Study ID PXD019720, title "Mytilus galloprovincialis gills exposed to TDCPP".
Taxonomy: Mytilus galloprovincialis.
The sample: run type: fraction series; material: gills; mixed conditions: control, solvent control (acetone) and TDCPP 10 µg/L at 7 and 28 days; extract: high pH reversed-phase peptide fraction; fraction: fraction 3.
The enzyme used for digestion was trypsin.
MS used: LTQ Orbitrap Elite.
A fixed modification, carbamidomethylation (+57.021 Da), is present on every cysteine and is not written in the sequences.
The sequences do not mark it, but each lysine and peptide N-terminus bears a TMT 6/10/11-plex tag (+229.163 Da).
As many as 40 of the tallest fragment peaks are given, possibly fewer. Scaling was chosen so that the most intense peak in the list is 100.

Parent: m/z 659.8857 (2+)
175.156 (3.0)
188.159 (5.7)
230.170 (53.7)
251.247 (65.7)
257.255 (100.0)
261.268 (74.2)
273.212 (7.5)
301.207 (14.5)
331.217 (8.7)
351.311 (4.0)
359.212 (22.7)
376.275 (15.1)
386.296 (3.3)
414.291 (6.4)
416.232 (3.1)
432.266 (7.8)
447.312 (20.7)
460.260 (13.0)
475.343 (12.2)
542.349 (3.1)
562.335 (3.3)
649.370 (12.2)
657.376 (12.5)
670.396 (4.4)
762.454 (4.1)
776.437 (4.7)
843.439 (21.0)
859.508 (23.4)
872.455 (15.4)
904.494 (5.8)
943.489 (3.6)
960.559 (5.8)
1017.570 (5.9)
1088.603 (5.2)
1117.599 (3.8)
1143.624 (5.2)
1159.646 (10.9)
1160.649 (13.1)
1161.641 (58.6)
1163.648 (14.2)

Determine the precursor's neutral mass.
1317.757 Da, i.e. (m/z − 1.00728) × 2.

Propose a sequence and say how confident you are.
ETPLSDAK [99%]

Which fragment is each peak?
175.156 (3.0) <unknown>
188.159 (5.7) <unknown>
230.170 (53.7) <cleaved tag>
251.247 (65.7) <unknown>
257.255 (100.0) <unknown>
261.268 (74.2) <unknown>
273.212 (7.5) <unknown>
301.207 (14.5) <unknown>
331.217 (8.7) <a1>
351.311 (4.0) <unknown>
359.212 (22.7) <b1>
376.275 (15.1) <y1>
386.296 (3.3) <unknown>
414.291 (6.4) <unknown>
416.232 (3.1) <unknown>
432.266 (7.8) <a2>
447.312 (20.7) <y2>
460.260 (13.0) <b2>
475.343 (12.2) <unknown>
542.349 (3.1) <unknown>
562.335 (3.3) <y3>
649.370 (12.2) <y4>
657.376 (12.5) <unknown>
670.396 (4.4) <b4>
762.454 (4.1) <y5>
776.437 (4.7) <unknown>
843.439 (21.0) <unknown>
859.508 (23.4) <y6>
872.455 (15.4) <b6>
904.494 (5.8) <unknown>
943.489 (3.6) <b7>
960.559 (5.8) <y7>
1017.570 (5.9) <unknown>
1088.603 (5.2) <unknown>
1117.599 (3.8) <unknown>
1143.624 (5.2) <unknown>
1159.646 (10.9) <unknown>
1160.649 (13.1) <unknown>
1161.641 (58.6) <unknown>
1163.648 (14.2) <unknown>
Likely also present: AIQDADVK (2+), giving 414.291 b2; 475.343 y2; 542.349 b3; 657.376 b4; 776.437 y5; 843.439 b6; 904.494 y6; 1017.570 y7